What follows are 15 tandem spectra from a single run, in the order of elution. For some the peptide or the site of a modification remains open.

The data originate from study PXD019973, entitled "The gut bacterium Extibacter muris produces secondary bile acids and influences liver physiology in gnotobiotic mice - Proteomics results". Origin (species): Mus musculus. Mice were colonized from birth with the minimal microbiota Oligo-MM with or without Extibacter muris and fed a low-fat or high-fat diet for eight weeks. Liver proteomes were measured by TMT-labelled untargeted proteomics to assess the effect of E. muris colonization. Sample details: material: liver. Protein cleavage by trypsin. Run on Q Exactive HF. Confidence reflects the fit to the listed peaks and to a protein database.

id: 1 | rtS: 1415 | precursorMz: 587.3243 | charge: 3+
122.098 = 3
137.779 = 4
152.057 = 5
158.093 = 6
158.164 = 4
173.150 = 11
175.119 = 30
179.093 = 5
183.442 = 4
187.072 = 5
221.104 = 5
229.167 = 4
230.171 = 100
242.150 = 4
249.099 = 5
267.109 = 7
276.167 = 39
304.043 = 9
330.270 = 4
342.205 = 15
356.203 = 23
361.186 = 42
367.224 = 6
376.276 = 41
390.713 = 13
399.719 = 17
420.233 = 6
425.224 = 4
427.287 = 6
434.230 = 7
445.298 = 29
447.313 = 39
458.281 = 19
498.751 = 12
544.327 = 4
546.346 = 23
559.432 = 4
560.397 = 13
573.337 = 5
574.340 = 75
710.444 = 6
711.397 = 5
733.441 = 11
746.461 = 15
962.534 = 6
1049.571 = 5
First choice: K(+229.16)SEHSSEGELAK(+229.16) 75%; (+229.16)-KSEHSSEGELAK(+229.16) 20%
Interpreted peaks (first sequence): 376.276 = y1; 447.313 = y2; 560.397 = y3; 746.461 = y5; 962.534 = y7; 1049.571 = y8; 445.298 = b2; 574.340 = b3; 711.397 = b4; 356.203 = b4++; 399.719 = b5++; 427.287 = b2-H2O; 390.713 = b5-H2O++; 434.230 = b6-H2O++; 498.751 = b7-H2O++; 330.270 = a1; 546.346 = a3; 187.072 = EG internal; 249.099 = EH-H2O internal; 267.109 = EH internal; 230.171 = intact tag

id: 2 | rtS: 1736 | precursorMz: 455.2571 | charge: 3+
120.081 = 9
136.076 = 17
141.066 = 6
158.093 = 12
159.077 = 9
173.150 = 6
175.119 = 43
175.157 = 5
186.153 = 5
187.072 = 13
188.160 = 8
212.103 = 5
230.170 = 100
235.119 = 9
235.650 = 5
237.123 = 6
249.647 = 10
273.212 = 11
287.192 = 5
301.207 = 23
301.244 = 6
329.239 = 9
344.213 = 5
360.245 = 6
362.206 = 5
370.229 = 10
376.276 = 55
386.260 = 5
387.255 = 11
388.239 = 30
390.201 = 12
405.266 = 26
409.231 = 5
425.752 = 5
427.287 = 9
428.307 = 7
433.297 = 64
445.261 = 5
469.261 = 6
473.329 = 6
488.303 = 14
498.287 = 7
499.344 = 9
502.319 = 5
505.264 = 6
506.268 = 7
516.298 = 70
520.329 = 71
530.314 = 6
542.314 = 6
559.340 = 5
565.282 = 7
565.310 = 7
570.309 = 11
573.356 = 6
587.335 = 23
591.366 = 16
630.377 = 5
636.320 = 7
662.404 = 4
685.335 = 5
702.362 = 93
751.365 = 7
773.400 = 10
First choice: (+229.16)-ASQADAASGK(+229.16) 99%
Interpreted peaks: 376.276 = y1; 433.297 = y2; 520.329 = y3; 591.366 = y4; 662.404 = y5; 301.207 = b1; 388.239 = b2; 516.298 = b3; 587.335 = b4; 702.362 = b5; 773.400 = b6; 502.319 = y3-H2O; 573.356 = y4-H2O; 370.229 = b2-H2O; 498.287 = b3-H2O; 570.309 = b4-NH3; 685.335 = b5-NH3; 273.212 = a1; 360.245 = a2; 488.303 = a3; 559.340 = a4; 141.066 = AS-H2O internal; 159.077 = AS internal; 187.072 = AD internal; 230.170 = intact tag

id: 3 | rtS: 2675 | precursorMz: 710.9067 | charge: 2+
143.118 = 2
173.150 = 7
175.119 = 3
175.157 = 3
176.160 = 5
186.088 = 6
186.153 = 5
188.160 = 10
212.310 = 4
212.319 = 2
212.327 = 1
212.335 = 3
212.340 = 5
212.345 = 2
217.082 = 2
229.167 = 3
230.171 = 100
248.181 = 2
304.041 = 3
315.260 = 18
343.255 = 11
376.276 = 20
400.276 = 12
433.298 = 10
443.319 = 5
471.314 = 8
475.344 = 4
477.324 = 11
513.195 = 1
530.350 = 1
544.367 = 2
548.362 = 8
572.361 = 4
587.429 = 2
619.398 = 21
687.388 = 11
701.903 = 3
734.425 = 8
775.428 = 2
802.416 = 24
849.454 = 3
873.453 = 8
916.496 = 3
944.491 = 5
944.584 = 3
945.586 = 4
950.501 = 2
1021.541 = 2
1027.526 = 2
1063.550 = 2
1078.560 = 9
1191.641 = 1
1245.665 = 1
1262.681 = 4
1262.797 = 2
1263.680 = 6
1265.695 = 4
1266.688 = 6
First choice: (+229.16)-IGATDDAATK(+229.16) 99%
Interpreted peaks: 376.276 = y1; 477.324 = y2; 548.362 = y3; 619.398 = y4; 734.425 = y5; 849.454 = y6; 950.501 = y7; 1021.541 = y8; 1078.560 = y9; 343.255 = b1; 400.276 = b2; 471.314 = b3; 572.361 = b4; 687.388 = b5; 802.416 = b6; 873.453 = b7; 944.491 = b8; 530.350 = y3-H2O; 1027.526 = b9-H2O; 315.260 = a1; 443.319 = a3; 544.367 = a4; 916.496 = a8; 701.903 = precursor-H2O++; 217.082 = TD internal; 230.171 = intact tag

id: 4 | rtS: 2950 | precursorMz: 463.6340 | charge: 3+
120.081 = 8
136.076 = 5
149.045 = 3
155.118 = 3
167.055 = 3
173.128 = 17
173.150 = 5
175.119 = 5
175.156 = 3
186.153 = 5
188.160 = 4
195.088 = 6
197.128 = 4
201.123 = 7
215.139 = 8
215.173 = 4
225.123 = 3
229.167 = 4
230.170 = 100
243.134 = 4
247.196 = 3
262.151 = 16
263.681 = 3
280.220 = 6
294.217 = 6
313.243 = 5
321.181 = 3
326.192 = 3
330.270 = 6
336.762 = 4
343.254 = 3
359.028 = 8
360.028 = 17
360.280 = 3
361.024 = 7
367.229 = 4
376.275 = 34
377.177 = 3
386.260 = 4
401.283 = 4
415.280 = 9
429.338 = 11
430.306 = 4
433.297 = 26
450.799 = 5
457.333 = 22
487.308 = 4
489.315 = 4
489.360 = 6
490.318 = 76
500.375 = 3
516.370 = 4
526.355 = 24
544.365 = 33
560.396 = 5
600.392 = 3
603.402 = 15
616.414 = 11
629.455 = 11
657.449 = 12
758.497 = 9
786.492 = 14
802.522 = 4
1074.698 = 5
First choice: K(+229.16)VSLELGGK(+229.16) 95%
Interpreted peaks: 376.275 = y1; 433.297 = y2; 490.318 = y3; 603.402 = y4; 457.333 = b2; 229.167 = b2++; 544.365 = b3; 657.449 = b4; 786.492 = b5; 526.355 = b3-H2O; 263.681 = b3-H2O++; 330.270 = a1; 429.338 = a2; 516.370 = a3; 629.455 = a4; 758.497 = a5; 173.128 = SL-CO internal; 201.123 = SL internal; 215.139 = LE-CO internal; 225.123 = LE-H2O internal; 243.134 = LE internal; 230.170 = intact tag

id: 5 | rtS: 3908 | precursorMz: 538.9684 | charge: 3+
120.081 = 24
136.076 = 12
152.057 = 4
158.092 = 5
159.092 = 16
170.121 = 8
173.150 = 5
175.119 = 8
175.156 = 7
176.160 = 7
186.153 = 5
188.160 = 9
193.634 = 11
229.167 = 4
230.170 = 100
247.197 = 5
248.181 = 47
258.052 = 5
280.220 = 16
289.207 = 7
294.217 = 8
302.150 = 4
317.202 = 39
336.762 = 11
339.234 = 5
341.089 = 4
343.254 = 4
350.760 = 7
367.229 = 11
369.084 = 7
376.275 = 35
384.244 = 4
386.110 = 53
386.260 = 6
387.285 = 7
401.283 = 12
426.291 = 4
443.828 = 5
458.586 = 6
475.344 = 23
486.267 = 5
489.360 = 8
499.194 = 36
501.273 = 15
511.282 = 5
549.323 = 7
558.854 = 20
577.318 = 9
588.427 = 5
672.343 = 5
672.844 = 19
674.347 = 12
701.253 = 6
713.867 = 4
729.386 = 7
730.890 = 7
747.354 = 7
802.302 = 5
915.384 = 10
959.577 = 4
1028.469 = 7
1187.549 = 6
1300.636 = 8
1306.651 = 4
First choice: no confident match

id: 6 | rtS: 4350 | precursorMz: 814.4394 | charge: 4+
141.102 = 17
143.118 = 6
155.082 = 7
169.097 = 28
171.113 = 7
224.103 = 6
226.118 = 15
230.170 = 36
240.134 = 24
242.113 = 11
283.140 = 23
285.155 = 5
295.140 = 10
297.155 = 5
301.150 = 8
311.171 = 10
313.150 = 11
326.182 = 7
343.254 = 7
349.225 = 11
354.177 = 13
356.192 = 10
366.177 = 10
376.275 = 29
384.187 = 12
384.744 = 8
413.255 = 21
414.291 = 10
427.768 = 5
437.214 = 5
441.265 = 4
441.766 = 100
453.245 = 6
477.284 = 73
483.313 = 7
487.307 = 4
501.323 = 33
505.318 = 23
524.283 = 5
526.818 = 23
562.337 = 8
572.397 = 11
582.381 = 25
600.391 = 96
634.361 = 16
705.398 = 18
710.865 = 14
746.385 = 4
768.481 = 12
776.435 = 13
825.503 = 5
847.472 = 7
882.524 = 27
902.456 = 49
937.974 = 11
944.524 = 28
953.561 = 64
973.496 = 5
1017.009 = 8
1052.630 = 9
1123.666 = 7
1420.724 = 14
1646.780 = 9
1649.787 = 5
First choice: unknown

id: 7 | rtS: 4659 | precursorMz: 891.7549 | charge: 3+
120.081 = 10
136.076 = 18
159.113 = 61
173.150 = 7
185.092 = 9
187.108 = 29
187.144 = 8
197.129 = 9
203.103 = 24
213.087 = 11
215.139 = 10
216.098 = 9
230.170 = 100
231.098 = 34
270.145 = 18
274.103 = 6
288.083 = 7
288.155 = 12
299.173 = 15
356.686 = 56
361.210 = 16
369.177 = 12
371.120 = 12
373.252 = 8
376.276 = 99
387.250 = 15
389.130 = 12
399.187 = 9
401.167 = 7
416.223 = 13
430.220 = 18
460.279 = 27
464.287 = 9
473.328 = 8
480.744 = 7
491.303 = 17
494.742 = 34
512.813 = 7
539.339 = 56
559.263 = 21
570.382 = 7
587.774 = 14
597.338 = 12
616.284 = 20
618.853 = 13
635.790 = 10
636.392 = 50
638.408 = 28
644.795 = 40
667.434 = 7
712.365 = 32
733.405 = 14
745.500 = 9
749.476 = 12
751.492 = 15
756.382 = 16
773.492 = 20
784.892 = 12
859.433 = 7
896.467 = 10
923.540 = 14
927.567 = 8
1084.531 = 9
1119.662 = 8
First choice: (+229.16)-MVHDFEEGGGVAMGMYNQDK(+229.16) 99%
Interpreted peaks: 376.276 = y1; 491.303 = y2; 733.405 = y4; 896.467 = y5; 1084.531 = y7; 361.210 = b1; 460.279 = b2; 597.338 = b3; 299.173 = b3++; 712.365 = b4; 356.686 = b4++; 859.433 = b5; 430.220 = b5++; 494.742 = b6++; 559.263 = b7++; 587.774 = b8++; 616.284 = b9++; 644.795 = b10++; 635.790 = b10-H2O++; 120.081 = immonium F; 136.076 = immonium Y; 230.170 = intact tag

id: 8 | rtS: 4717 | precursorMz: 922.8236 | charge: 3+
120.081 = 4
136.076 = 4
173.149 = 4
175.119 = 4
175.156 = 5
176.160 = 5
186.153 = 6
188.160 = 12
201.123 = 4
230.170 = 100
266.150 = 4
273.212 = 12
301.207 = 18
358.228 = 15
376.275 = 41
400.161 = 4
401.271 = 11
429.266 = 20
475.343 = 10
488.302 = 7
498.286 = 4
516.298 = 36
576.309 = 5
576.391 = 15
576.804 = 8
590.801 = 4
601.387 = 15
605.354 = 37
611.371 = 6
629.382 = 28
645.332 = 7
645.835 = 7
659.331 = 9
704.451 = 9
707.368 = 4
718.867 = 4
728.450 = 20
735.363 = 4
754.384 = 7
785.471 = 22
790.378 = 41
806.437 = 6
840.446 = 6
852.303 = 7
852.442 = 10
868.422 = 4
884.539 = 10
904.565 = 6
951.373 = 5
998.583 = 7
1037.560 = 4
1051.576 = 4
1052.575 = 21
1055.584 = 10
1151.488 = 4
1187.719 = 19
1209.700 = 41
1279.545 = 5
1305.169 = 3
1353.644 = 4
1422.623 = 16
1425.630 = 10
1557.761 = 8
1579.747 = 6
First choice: (+229.16)-AGASIVGVNC(+57.02)HFDPSVSLQTVK(+229.16), carrying a sodium ion in place of a proton (+21.982 Da) at an undetermined site 90%
Interpreted peaks: 376.275 = y1; 475.343 = y2; 576.391 = y3; 704.451 = y4; 904.565 = y6; 1187.719 = y9; 301.207 = b1; 358.228 = b2; 429.266 = b3; 516.298 = b4; 629.382 = b5; 728.450 = b6; 785.471 = b7; 884.539 = b8; 998.583 = b9; 1579.747 = b13; 790.378 = b13++; 498.286 = b4-H2O; 611.371 = b5-H2O; 273.212 = a1; 401.271 = a3; 488.302 = a4; 601.387 = a5; 201.123 = SI internal; 120.081 = immonium F; 230.170 = intact tag

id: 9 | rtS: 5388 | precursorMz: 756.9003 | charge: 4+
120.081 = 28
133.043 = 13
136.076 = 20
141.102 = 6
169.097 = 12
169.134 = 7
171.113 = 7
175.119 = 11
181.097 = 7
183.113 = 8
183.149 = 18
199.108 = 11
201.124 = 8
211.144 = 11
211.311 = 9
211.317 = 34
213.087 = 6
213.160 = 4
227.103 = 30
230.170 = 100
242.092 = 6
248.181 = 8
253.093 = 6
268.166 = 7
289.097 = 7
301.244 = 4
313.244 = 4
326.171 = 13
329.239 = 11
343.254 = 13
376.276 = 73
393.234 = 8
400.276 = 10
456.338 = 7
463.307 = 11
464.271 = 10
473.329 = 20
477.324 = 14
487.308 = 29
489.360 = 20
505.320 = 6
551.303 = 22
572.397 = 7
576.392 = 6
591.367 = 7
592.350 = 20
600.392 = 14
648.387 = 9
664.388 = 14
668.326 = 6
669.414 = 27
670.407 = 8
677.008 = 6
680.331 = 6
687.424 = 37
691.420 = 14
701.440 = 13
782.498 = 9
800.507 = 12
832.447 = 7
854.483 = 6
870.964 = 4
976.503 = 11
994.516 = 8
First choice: (+229.16)-NLQHHDYNTYTFLDLNLDLSK(+229.16) selected as M+2 55%
Interpreted peaks: 376.276 = y1; 463.307 = y2; 576.392 = y3; 691.420 = y4; 668.326 = b9-NH3++; 120.081 = immonium F; 136.076 = immonium Y; 230.170 = intact tag

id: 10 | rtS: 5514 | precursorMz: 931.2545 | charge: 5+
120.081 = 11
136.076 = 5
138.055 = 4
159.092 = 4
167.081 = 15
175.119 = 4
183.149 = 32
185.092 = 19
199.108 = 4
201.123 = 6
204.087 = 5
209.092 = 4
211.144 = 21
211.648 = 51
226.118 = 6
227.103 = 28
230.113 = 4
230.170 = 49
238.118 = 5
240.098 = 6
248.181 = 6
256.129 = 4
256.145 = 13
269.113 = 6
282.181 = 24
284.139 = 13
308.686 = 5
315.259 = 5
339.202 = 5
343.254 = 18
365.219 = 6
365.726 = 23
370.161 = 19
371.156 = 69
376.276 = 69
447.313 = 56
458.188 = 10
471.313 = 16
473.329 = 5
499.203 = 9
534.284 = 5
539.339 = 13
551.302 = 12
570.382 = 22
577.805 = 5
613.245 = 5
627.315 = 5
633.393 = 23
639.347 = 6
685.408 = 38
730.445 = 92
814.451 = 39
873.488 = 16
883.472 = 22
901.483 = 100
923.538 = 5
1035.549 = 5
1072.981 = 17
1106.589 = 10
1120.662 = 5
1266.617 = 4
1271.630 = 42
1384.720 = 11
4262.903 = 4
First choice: (+229.16)-IQVDESPSADLLGSPEPLATQQPQEEEEHC(+57.02)ASSMPWAK(+229.16) selected as M+2 85%
Interpreted peaks: 376.276 = y1; 447.313 = y2; 633.393 = y3; 730.445 = y4; 365.726 = y4++; 1035.549 = y7; 1106.589 = y8; 1266.617 = y9; 1072.981 = y16++; 343.254 = b1; 471.313 = b2; 570.382 = b3; 685.408 = b4; 814.451 = b5; 901.483 = b6; 1271.630 = b10; 1384.720 = b11; 308.686 = y3-NH3++; 883.472 = b6-H2O; 315.259 = a1; 873.488 = a6; 167.081 = SP-H2O internal; 183.149 = PL-CO internal; 185.092 = SP internal; 199.108 = PE-CO internal; 209.092 = PE-H2O internal; 211.144 = PL internal; 226.118 = QP internal; 227.103 = PE internal; 230.113 = TQ internal; 238.118 = PSA-H2O internal; 256.129 = PSA internal; 256.145 = PW-CO internal; 282.181 = PLA internal; 284.139 = PW internal; 371.156 = PSAD internal; 613.245 = PQEEE internal; 639.347 = PLATQQ internal; 159.092 = immonium W; 230.170 = intact tag

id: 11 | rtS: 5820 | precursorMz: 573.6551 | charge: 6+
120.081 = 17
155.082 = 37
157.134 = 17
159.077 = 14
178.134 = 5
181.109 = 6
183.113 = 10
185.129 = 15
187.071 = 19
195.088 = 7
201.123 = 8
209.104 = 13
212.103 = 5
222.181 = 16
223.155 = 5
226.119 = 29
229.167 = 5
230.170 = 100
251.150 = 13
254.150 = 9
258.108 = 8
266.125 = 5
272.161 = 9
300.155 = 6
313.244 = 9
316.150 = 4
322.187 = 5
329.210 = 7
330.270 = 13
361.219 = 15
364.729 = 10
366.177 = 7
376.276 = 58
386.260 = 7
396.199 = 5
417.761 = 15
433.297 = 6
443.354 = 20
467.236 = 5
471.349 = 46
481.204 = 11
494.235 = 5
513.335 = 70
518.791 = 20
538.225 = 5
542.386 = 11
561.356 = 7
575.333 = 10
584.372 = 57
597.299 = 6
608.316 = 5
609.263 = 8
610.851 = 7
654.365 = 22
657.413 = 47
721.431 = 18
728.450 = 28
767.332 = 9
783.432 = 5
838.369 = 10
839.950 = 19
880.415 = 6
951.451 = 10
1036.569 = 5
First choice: (+229.16)-KIADALASAAGHLDDLPGALSALSDLHAHK(+229.16) 65%; K(+229.16)IADALASAAGHLDDLPGALSALSDLHAHK(+229.16) 25%
Interpreted peaks (first sequence): 376.276 = y1; 513.335 = y2; 584.372 = y3; 721.431 = y4; 361.219 = y4++; 417.761 = y5++; 1036.569 = y7; 518.791 = y7++; 575.333 = y8++; 610.851 = y9++; 654.365 = y10++; 471.349 = b2; 542.386 = b3; 657.413 = b4; 329.210 = b4++; 728.450 = b5; 364.729 = b5++; 839.950 = b15++; 330.270 = a1; 443.354 = a2; 155.082 = PG internal; 157.134 = IA-CO internal; 159.077 = AS internal; 181.109 = HA-CO internal; 183.113 = LS-H2O internal; 185.129 = IA internal; 187.071 = AD internal; 195.088 = GH internal; 201.123 = LS internal; 209.104 = HA internal; 223.155 = HL-CO internal; 226.119 = PGA internal; 251.150 = HL internal; 254.150 = LAS-H2O internal; 258.108 = ADA internal; 266.125 = AGH internal; 272.161 = LAS internal; 300.155 = IAD internal; 316.150 = LSD internal; 322.187 = LHA internal; 366.177 = HLD internal; 481.204 = HLDD internal; 230.170 = intact tag

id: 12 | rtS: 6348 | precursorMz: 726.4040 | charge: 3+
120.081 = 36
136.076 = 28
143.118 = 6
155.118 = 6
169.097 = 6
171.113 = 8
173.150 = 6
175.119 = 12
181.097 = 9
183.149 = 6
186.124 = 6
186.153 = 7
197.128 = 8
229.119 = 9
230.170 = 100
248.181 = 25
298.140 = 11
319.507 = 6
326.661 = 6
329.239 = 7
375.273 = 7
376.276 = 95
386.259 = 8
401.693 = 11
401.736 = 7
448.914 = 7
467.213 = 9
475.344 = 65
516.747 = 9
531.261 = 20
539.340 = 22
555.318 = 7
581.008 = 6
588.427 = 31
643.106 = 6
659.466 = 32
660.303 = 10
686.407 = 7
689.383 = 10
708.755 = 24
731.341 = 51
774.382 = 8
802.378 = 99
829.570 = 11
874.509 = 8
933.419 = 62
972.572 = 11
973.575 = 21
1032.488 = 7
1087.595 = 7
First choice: (+229.16)-GEDEAAMVESVGLALVK(+229.16) selected as M+1 99%
Interpreted peaks: 376.276 = y1; 475.344 = y2; 588.427 = y3; 659.466 = y4; 829.570 = y6; 531.261 = b3; 660.303 = b4; 731.341 = b5; 802.378 = b6; 933.419 = b7; 1032.488 = b8; 774.382 = a6; 143.118 = GL-CO internal; 171.113 = GL internal; 229.119 = VE internal; 230.170 = intact tag

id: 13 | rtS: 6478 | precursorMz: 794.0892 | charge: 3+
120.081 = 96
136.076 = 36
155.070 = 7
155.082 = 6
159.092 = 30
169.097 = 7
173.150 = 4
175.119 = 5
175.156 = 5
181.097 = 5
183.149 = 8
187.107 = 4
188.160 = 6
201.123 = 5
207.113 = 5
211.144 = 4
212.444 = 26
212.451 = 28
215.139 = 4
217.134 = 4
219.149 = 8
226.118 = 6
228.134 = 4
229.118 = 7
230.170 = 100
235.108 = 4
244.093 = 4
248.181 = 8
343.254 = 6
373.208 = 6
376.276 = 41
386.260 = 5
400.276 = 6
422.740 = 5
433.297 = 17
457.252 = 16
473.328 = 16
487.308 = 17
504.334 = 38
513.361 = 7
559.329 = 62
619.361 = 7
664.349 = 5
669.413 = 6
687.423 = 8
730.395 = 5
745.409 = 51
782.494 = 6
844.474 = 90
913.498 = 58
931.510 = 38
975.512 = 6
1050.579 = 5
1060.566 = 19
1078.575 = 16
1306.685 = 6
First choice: (+229.16)-TIDWVSFVEVMPQN(+0.98)QK(+229.16) 99%
Interpreted peaks: 376.276 = y1; 504.334 = y2; 619.361 = y3; 422.740 = y5++; 975.512 = y6; 559.329 = b3; 745.409 = b4; 844.474 = b5; 931.510 = b6; 1078.575 = b7; 1306.685 = b9; 487.308 = y2-NH3; 730.395 = y4-NH3; 913.498 = b6-H2O; 1060.566 = b7-H2O; 1050.579 = a7; 169.097 = VS-H2O internal; 187.107 = VS internal; 201.123 = ID-CO internal; 207.113 = SF-CO internal; 226.118 = PQ internal; 229.118 = ID internal; 235.108 = SF internal; 244.093 = QN(+0.98) internal; 120.081 = immonium F; 159.092 = immonium W; 230.170 = intact tag

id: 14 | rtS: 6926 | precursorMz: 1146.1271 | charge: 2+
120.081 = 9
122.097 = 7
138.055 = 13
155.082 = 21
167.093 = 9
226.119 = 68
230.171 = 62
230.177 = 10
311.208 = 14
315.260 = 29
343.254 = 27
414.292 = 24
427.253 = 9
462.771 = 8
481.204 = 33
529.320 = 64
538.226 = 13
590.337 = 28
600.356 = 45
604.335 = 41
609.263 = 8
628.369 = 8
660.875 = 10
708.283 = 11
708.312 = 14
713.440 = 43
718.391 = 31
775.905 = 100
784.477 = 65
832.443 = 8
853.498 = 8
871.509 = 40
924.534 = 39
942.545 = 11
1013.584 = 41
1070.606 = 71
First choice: (+229.16)-IADALASAAGHLDDLPGALSAL 99%
Interpreted peaks: 628.369 = y7; 343.254 = b1; 414.292 = b2; 529.320 = b3; 600.356 = b4; 713.440 = b5; 784.477 = b6; 871.509 = b7; 942.545 = b8; 1013.584 = b9; 1070.606 = b10; 604.335 = b11++; 660.875 = b12++; 718.391 = b13++; 775.905 = b14++; 832.443 = b15++; 853.498 = b7-H2O; 924.534 = b8-H2O; 315.260 = a1; 155.082 = PG internal; 226.119 = PGA internal; 481.204 = HLDD internal; 230.171 = intact tag

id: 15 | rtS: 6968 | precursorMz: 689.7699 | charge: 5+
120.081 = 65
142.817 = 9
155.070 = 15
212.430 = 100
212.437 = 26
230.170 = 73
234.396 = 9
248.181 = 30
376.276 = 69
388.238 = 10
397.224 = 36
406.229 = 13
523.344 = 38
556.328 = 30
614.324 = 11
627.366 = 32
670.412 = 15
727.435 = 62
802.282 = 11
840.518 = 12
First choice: (+229.16)-TGPAATTLSDTAAAESLVDSSEVTVIGFFK(+229.16) selected as M+1 90%
Interpreted peaks: 376.276 = y1; 523.344 = y2; 670.412 = y3; 727.435 = y4; 840.518 = y5; 388.238 = b2; 556.328 = b4; 627.366 = b5; 120.081 = immonium F; 230.170 = intact tag